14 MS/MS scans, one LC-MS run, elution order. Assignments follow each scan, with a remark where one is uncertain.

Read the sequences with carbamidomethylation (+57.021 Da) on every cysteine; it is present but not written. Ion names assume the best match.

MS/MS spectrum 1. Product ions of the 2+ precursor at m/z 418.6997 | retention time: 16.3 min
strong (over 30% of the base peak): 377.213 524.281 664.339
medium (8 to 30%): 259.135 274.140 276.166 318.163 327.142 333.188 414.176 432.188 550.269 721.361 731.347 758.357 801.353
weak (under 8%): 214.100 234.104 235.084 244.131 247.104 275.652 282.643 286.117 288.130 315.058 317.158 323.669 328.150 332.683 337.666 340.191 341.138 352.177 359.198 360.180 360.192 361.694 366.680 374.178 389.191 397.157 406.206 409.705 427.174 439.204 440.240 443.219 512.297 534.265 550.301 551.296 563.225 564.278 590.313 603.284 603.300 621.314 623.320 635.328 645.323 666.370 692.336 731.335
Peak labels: y2 +TR (276.166) | y3 +T (377.213) | y4 +F (524.281) | y6 +GT(-h2o) (664.339) | y7 +G (721.361) | y6-H2O++ (323.669) | y7-H2O++ (352.177)
Top candidate: DGGT(-h2o)FTTR [0.90]

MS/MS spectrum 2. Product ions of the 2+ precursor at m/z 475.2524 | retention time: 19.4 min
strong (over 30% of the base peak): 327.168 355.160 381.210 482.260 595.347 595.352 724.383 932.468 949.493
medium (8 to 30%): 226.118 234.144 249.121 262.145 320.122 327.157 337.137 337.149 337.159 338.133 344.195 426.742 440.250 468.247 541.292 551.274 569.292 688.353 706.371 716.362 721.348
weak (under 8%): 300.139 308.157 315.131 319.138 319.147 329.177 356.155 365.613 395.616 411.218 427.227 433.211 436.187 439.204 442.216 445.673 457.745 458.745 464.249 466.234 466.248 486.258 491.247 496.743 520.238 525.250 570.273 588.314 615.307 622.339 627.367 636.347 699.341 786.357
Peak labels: y2 +SK (234.144) | y3 +F (381.210) | y4 +T (482.260) | y5 +I (595.347) | y6 +E (724.383) | y7++ +K (426.742) | b2 +D(-h2o)K (226.118) | b3 +E (355.160) | b4 +I (468.247) | b5 +T (569.292) | b6 +F (716.362) | y4-H2O (464.249) | y6-H2O (706.371) | b3-H2O (337.149) | b3-NH3 (338.133) | b5-H2O (551.274) | b6-NH3 (699.341) | b7-NH3 (786.357) | a3 (327.168) | a4 (440.250) | precursor-H2O++ (466.248) | precursor (949.493) | internal-TF (249.121) | internal-EITF (491.247)
Top candidate: D(-h2o)KEITFSK [0.90]

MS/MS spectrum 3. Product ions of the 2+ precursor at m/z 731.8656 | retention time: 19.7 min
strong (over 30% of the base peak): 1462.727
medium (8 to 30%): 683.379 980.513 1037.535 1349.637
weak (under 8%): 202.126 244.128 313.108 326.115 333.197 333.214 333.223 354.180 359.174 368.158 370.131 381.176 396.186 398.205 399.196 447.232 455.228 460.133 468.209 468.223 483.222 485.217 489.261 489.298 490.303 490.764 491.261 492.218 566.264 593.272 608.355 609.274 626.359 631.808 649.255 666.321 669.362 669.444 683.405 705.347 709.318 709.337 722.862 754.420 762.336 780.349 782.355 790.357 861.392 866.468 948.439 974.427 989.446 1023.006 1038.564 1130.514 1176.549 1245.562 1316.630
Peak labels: y3 +SVK (333.214) | y5 +GV (489.298) | y6 +H (626.359) | y7 +G (683.379) | y8 +A (754.420) | y10 +PE (980.513) | y10++ (490.764) | y11 +G (1037.535) | y14++ +N(-nh3)GA (631.808) | y15 +S (1349.637) | b6 (483.222) | b8 +PE (709.318) | b9 +A (780.349) | b11 +GH (974.427) | b13 +GV (1130.514) | b14++ +S (609.274) | b15 +V (1316.630) | y6-H2O (608.355) | y14-NH3 (1245.562) | y15-H2O++ (666.321) | b9-H2O (762.336) | precursor-H2O++ (722.862) | precursor (1462.727) | internal-GVS (244.128) | internal-PEAGH (492.218)
Top candidate: LSN(-nh3)GAGPEAGHGVSVK [0.70]

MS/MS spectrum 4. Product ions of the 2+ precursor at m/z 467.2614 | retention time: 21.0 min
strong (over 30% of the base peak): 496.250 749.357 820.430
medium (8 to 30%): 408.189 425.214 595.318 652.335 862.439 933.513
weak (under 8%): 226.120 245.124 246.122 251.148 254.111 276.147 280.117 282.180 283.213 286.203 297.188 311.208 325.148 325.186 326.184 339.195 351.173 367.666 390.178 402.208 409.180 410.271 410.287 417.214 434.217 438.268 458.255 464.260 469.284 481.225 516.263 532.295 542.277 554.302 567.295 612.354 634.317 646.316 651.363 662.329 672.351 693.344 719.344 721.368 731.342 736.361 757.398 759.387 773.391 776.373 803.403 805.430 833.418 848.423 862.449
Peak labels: y3 +YSR (425.214) | y4 +A (496.250) | y5 +V (595.318) | y6 +G (652.335) | y7 +S(-h2o) (721.368) | y8 +V (820.430) | b3 +IVS(-h2o) (282.180) | b5 +GV (438.268) | y2-NH3 (245.124) | y3-NH3 (408.189) | y8-NH3 (803.403) | y8-NH3++ (402.208) | precursor-H2O++ (458.255) | precursor (933.513) | internal-VS(-h2o)G (226.120) | internal-VS(-h2o)GV (325.186)
Top candidate: IVS(-h2o)GVAYSR [0.85]

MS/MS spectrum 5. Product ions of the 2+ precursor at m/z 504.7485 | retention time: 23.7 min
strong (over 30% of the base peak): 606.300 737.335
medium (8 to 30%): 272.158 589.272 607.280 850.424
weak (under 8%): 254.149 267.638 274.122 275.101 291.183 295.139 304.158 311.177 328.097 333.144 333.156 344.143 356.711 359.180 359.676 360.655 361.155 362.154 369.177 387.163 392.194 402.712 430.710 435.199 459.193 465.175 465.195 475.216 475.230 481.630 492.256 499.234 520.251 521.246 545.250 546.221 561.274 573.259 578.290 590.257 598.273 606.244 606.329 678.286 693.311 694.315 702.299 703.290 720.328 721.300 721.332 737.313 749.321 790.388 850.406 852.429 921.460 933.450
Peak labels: y4 (492.256) | y5 +N (606.300) | y6 +M (737.335) | y6++ (369.177) | y7 +L (850.424) | y8 +A (921.460) | b3 +SAL (272.158) | y3-NH3 (392.194) | y4-NH3 (475.230) | y5-NH3 (589.272) | y5-NH3++ (295.139) | b3-H2O (254.149) | b5-H2O (499.234)
Top candidate: SALMNT(-h2o)YAR [0.90]

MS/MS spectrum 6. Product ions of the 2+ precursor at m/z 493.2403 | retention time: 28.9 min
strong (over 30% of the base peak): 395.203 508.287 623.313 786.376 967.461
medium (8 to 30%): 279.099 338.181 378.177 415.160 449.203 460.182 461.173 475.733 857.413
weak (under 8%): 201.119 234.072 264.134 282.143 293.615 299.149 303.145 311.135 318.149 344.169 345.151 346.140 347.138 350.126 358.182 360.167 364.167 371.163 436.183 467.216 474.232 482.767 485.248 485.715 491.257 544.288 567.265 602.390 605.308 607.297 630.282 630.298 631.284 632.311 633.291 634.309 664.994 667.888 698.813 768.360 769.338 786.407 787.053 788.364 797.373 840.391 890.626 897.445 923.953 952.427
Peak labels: y2 +YR (338.181) | y3 +G (395.203) | y4 +L (508.287) | y5 +D (623.313) | y6 +Y (786.376) | y7 +A (857.413) | y3-NH3 (378.177) | y4-NH3 (491.257) | y5-H2O (605.308) | y6-H2O (768.360) | y7-NH3 (840.391) | b3-H2O (345.151) | b3-NH3 (346.140) | b4-H2O (460.182) | b6-H2O (630.282) | internal-YD (279.099) | internal-YDLG (449.203)
Top candidate: QAYDLGYR [0.99]

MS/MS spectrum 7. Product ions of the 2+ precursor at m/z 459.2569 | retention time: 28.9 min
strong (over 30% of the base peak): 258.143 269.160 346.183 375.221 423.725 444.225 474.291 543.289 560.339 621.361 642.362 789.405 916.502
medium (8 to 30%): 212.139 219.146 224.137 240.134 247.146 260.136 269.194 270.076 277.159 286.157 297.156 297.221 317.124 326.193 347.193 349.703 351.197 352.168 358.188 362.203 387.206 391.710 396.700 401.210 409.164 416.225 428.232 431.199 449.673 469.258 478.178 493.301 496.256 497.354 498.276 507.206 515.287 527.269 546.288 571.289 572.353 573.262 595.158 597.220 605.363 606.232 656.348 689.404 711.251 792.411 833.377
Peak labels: y3 +VEK (375.221) | y4 +V (474.291) | y5 +F (621.361) | b4 (297.156) | b5 +F (444.225) | b6 +V (543.289) | b7 +V (642.362) | y2-H2O (258.143) | a4 (269.160) | internal-VS(-h2o)A (240.134) | internal-VS(-h2o)AF (387.206)
Top candidate: GVS(-h2o)AFVVEK [0.85]

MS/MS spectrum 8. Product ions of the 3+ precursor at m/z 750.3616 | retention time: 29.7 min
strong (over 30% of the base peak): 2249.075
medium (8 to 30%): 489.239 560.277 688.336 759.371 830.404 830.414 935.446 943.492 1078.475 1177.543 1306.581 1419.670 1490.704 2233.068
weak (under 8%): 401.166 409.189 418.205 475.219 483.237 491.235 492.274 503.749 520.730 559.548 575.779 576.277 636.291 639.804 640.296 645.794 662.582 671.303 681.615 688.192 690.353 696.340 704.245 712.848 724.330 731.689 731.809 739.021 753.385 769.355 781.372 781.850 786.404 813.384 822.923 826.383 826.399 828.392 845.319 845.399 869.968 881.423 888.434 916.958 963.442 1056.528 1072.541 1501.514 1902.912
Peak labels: y4 (418.205) | y5 +A (489.239) | y6 +A (560.277) | y7 +Q (688.336) | y8 +A (759.371) | y9 +A (830.414) | y10 +L (943.492) | y11 +E (1072.541) | y18++ (888.434) | b7 (769.355) | b8 +G (826.383) | b9 +H (963.442) | b10 +D (1078.475) | b11 +V (1177.543) | b12 +E (1306.581) | b13 +L (1419.670) | b14 +A (1490.704) | b15++ +A (781.372) | b16++ +Q (845.399) | b19 +AAA (1902.912) | y7-NH3 (671.303) | y9-NH3 (813.384) | a9 (935.446) | precursor (2249.075)
Top candidate: GMERPPTGHDVELAAQAAAGDR [0.99]

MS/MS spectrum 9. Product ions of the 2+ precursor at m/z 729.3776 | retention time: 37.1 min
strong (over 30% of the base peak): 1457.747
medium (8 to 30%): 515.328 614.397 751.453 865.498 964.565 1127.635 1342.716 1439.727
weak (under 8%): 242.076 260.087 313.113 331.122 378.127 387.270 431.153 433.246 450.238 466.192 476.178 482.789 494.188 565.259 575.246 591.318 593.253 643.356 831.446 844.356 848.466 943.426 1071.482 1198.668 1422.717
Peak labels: y3 +LVR (387.270) | y4 +Q (515.328) | y5 +V (614.397) | y6 +H (751.453) | y7 +N (865.498) | y8 +V (964.565) | y8++ (482.789) | y9 +Y (1127.635) | y10 +A (1198.668) | y11++ +S (643.356) | y12 +G (1342.716) | b3 +DGS (260.087) | b4 +A (331.122) | b5 +Y (494.188) | b6 +V (593.253) | b8 +NH (844.356) | b9 +V (943.426) | b10 +Q (1071.482) | y7-NH3 (848.466) | y10-NH3++ (591.318) | b3-H2O (242.076) | b4-H2O (313.113) | b5-H2O (476.178) | b6-H2O (575.246) | a5 (466.192) | a6 (565.259) | precursor (1457.747)
Top candidate: DGSAYVNHVQLVR [0.99]

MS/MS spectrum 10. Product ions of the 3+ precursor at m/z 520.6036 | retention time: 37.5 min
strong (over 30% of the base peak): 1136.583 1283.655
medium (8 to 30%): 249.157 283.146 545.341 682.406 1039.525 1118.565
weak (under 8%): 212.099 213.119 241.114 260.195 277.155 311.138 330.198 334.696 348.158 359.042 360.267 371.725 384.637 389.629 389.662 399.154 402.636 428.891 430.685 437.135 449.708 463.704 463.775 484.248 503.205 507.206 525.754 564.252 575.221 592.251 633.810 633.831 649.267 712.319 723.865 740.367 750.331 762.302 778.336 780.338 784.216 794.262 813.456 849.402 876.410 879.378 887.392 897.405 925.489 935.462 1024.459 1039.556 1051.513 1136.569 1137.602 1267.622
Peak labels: y2 +LK (260.195) | y4 +WV (545.341) | y5 +H (682.406) | y7 +EN (925.489) | y8 +N (1039.525) | y9 +P (1136.583) | y10 +F (1283.655) | y11++ +Y (723.865) | b2 +LY (277.155) | y9-H2O (1118.565) | y10-NH3++ (633.810) | a2 (249.157) | internal-YF-CO (283.146) | internal-YF (311.138) | internal-PNENH (592.251)
Top candidate: LYFPNENHWVLK [0.99]

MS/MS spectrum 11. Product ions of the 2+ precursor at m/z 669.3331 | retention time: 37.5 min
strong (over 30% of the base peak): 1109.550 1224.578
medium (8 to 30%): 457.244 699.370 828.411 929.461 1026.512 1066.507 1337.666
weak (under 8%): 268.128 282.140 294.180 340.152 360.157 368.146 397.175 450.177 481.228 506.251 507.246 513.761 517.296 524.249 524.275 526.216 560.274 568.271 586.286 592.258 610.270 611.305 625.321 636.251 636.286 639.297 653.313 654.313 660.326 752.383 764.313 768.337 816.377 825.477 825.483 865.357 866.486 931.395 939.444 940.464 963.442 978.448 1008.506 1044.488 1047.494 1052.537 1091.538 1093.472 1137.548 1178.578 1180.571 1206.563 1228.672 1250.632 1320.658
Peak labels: y2 +FK (294.180) | y3 +Y (457.244) | y4 +E (586.286) | y5 +L (699.370) | y6 +E (828.411) | y7 +T (929.461) | y8 +P (1026.512) | y8++ (513.761) | y9 +T(-h2o) (1109.550) | y10 +D (1224.578) | b6 (639.297) | b7 +L (752.383) | b9 +EY (1044.488) | y4-H2O (568.271) | y8-H2O (1008.506) | y9-H2O (1091.538) | y10-H2O (1206.563) | a6 (611.305) | precursor-H2O++ (660.326) | precursor (1337.666)
Top candidate: IDT(-h2o)PTELEYFK [0.90]

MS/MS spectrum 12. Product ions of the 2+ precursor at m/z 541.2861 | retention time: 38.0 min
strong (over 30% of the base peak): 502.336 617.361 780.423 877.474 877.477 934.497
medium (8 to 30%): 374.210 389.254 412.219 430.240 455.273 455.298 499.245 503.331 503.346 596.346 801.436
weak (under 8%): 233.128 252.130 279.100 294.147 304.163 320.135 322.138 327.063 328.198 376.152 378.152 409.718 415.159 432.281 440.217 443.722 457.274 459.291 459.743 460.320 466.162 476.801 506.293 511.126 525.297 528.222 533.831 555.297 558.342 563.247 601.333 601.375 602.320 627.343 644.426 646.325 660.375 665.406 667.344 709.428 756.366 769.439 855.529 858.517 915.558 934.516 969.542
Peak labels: y3 +TIR (389.254) | y4 +L (502.336) | y5 +D (617.361) | y6 +Y (780.423) | y7 +P (877.477) | y8 +G (934.497) | y7-H2O++ (430.240) | internal-YD (279.100) | internal-PYD (376.152)
Top candidate: FGPYDLTIR [0.99]

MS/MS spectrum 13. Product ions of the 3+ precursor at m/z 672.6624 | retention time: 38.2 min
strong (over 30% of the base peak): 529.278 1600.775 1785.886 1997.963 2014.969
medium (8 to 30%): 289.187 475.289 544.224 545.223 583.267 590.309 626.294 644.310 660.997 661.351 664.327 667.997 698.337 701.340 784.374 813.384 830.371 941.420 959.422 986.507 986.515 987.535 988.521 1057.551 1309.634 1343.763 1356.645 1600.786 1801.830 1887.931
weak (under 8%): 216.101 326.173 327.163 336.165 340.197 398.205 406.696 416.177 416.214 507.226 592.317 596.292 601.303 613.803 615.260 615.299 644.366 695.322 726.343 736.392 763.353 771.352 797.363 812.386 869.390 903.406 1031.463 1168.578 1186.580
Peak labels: y3 +AAK (289.187) | y5 +SV (475.289) | y6 +D (590.309) | y7 +A (661.351) | y10 +LT(-h2o)E (986.515) | y11 +A (1057.551) | y11++ (529.278) | y12 +E (1186.580) | y15 +PMW (1600.775) | y17 +GK (1785.886) | b4 (416.214) | b6 +PM (644.310) | b7 +W (830.371) | b8 +E (959.422) | b11++ +ALT(-h2o) (613.803) | b14++ +EAD (771.352) | y12-H2O (1168.578) | b4-H2O (398.205) | b6-H2O (626.294) | b7-H2O (812.386) | b7-H2O++ (406.696) | b8-H2O (941.420) | b9-NH3++ (507.226) | internal-LT(-h2o)E (326.173) | internal-PMWE (544.224) | internal-PMWEA (615.260)
Top candidate: ETGKPMWEALT(-h2o)EADSVAAK [0.75] / ETGKPMWEALTE(-h2o)ADSVAAK [0.10]

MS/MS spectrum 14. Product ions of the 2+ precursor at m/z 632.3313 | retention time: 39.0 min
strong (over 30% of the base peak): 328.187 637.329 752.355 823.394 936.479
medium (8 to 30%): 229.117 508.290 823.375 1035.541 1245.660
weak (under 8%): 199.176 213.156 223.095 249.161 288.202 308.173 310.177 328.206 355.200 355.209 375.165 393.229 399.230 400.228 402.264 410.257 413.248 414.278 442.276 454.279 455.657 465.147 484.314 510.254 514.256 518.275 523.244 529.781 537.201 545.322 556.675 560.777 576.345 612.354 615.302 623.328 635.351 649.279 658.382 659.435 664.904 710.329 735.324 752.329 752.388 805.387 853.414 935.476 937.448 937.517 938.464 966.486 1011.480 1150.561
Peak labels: y2 +IR (288.202) | y4 +GY (508.290) | y5 +E (637.329) | y6 +D (752.355) | y7 +A (823.394) | y8 +L (936.479) | y9 +V (1035.541) | y9++ (518.275) | y10 +D (1150.561) | b2 +LD (229.117) | b3 +V (328.187) | y6-NH3 (735.324) | y7-H2O (805.387) | b3-H2O (310.177) | precursor-H2O++ (623.328)
Top candidate: LDVLADEGYIR [0.99]

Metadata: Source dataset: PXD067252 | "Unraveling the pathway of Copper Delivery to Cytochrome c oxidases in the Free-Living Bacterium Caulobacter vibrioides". The origin of the sample is Caulobacter vibrioides NA1000. Sample details: strain: NA1000; material: whole cells. Protease used: trypsin. What were the spectra measured on? timsTOF Pro.